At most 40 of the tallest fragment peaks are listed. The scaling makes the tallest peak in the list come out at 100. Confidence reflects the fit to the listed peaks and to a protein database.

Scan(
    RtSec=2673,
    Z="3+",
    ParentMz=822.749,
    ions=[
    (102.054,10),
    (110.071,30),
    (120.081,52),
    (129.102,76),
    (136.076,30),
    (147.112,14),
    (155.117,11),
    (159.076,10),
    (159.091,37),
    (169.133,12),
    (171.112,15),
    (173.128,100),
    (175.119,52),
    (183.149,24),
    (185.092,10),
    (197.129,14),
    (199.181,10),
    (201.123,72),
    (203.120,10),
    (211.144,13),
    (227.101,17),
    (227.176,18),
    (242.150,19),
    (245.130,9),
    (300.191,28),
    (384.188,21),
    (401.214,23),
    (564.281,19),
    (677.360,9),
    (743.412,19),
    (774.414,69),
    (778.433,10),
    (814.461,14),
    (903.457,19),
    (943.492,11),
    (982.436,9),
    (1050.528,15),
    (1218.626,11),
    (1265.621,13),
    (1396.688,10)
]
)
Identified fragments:
| m/z | ion |
|---|---|
| 175.119 | y1 |
| 401.214 | y3 |
| 564.281 | y4 |
| 677.360 | y5 |
| 774.414 | y6 |
| 903.457 | y7 |
| 1050.528 | y8 |
| 1265.621 | y10 |
| 201.123 | b2 |
| 300.191 | b3 |
| 384.188 | y3-NH3 |
| 173.128 | a2 |
| 183.149 | int(PI-CO) |
| 211.144 | int(PI) |
| 227.101 | int(EP) |
| 245.130 | int(LM) |
| 102.054 | immonium E |
| 110.071 | immonium H |
| 120.081 | immonium F |
| 136.076 | immonium Y |
Proposed peptide: SIVMFGKGHLMNTFEPIYPER - 99%
Mods: none
Intensity explained: 65%
Cleavages seen: 10 of 20
Order taken from the database: S1-I2, M4-M11, N12-T13, P19-E20

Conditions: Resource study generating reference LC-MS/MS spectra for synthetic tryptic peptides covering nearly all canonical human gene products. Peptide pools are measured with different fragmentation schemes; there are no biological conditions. The sample: run type: standard. MS2 fragmentation method: HCD. The peptides are synthetic standards.